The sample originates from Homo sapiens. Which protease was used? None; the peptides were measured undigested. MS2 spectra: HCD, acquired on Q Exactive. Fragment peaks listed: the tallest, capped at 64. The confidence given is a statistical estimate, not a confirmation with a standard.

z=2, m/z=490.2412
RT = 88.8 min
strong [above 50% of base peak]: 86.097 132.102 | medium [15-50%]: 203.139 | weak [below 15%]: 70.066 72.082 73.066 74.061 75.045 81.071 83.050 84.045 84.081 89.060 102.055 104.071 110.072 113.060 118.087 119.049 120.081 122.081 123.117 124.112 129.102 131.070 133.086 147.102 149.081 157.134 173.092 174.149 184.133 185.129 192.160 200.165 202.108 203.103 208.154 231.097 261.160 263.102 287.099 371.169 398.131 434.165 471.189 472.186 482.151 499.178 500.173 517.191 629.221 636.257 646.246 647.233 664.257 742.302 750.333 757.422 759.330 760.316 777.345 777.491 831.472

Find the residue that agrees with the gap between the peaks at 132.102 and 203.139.
The gap amounts to 71.037; the matching residue is alanine (A) at residue mass 71.037.

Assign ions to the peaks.
m/z 132.10: y1 +L
m/z 203.14: y2 +A
m/z 231.10: b2 +TE
m/z 517.19: b5 +NGD
m/z 664.26: b6 +F
m/z 777.35: b7 +L
m/z 185.13: y2-H2O
m/z 499.18: b5-H2O
m/z 646.25: b6-H2O
m/z 647.23: b6-NH3
m/z 759.33: b7-H2O
m/z 760.32: b7-NH3
m/z 74.06: a1
m/z 203.10: a2
m/z 261.16: internal FL
m/z 263.10: internal DF
m/z 287.10: internal NGD
m/z 434.17: internal NGDF
m/z 84.05: Imm-E-H2O
m/z 86.10: Imm-L/I
m/z 102.06: Imm-E
m/z 120.08: Imm-F

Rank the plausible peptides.
TENGDFLAL
Match probability: 99%
Runners-up: n/a

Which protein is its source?
Hexokinase-1 (HK1, P19367), residues 523 to 531.

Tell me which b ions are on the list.
b2, b5, b6 and b7.